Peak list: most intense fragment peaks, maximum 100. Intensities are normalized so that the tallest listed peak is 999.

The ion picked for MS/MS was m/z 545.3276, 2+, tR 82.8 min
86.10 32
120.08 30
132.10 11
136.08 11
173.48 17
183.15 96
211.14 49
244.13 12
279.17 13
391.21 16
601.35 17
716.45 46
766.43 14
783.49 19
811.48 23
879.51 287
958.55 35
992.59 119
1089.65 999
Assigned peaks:
86.10	Imm-L/I
120.08	Imm-F
132.10	y1
136.08	Imm-Y
183.15	a2
211.14	b2
279.17	y2
391.21	internal-YAR
601.35	b5
716.45	y6
783.49	a7
811.48	b7
879.51	y7
958.55	b8
992.59	y8
1089.65	prec
Putative peptide: PLYARPIFL (confident)
Molecular formula: C55H84N12O11; Error: +2.2 ppm; Explained intensity: 98%; Backbone bonds with an ion: 6 of 8; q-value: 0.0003; Organism: Homo sapiens; Neutral mass: 1088.641 Da

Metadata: Source organism: Homo sapiens. Sample details: run type: fraction series; strain: SK-N-MC expressing HLA-A*02:01; material: cells; health: Ewing sarcoma; treatment: untreated; extract: HLA class I peptides (bb7.2 immunoprecipitation); fraction: 5. Measurement was carried out with no protease digestion. The measurements were made on Orbitrap Fusion.